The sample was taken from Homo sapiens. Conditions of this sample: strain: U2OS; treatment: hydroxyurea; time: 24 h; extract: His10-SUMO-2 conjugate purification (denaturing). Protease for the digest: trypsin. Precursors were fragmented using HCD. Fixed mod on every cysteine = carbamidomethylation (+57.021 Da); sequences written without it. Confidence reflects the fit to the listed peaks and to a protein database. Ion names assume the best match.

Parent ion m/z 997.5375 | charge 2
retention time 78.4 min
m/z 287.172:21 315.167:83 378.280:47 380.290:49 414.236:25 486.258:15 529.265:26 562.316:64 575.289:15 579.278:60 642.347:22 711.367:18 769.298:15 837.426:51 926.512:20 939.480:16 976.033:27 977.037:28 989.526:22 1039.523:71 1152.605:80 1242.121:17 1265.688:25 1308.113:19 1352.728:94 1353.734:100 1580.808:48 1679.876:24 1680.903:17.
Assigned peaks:
287.172  a3
315.167  b3
414.236  b4
529.265  b5
642.347  b6
711.367  b7-18
837.426  y8
1039.523  y10
1152.605  y11
1265.688  y12
1352.728  y13
1353.734  y13 13C
Interpretation: (+43.01)-TGIVDISILTTGMSATSRK (highly likely)
Mods: carbamylation on the N-terminus | Share of listed intensity explained: 55% | Backbone bonds with an ion: 8 of 18 | Species: Homo sapiens | Observed mass: 1993.060 Da | Order not fixed by the main ion series: T1-I3, G12-K19